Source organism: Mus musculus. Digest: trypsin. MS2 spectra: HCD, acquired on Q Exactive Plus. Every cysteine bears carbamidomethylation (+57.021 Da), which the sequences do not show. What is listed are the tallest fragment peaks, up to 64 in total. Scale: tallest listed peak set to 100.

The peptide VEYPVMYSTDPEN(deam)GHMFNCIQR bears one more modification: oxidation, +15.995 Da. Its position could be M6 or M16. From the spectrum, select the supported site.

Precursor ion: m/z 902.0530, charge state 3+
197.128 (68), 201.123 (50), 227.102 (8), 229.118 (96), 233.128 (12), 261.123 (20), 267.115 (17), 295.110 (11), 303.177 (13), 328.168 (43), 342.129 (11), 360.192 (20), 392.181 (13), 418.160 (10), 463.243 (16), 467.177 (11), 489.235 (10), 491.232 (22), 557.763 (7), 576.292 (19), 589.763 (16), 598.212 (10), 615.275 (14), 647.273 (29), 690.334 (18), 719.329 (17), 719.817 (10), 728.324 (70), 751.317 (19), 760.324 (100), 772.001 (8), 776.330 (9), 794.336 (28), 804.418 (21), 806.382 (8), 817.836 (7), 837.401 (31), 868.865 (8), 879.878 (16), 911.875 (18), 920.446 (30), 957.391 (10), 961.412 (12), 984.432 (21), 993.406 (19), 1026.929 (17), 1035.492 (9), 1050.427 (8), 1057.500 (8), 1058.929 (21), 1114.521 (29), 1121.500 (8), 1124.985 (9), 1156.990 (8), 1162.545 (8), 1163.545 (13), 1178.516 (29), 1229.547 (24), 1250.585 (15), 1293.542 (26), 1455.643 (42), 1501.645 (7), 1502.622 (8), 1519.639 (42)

Looking at y10++ at 647.273, y12++ at 760.324 and y12 at 1519.639, the match is with M16, not with M6. M16 is the site: VEYPVMYSTDPEN(deam)GHM(ox)FNCIQR.

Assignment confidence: very high
Assignments: int. PV (197.13), a2 (201.12), int. PE (227.10), b2 (229.12), int. YP-CO (233.13), int. YP (261.12), int. MY-CO (267.12), int. MY (295.11), y2 (303.18), int. PVM (328.17), int. DPE (342.13), int. YPV (360.19), b3 (392.18), int. YSTD (467.18), b4 (489.24), int. YPVM (491.23), y9-CH4SO++ (557.76), y4 (576.29), y9++ (589.76), y10-CH4SO++ (615.28), y10++ (647.27), y5 (690.33), y12-CH4SO++ (728.32), y12-H2O++ (751.32), y12++ (760.32), y13++ (817.84), y6 (837.40), y15-CH4SO++ (879.88), y15++ (911.88), y16-CH4SO++ (961.41), y7 (984.43), y16++ (993.41), y17-CH4SO++ (1026.93), y8-CH4SO (1057.50), y17++ (1058.93), y9-CH4SO (1114.52), y8 (1121.50), y19-CH4SO++ (1124.99), y19++ (1156.99), y9 (1178.52), y10-CH4SO (1229.55), y10 (1293.54), y12-CH4SO (1455.64), y12-NH3 (1502.62), y12 (1519.64)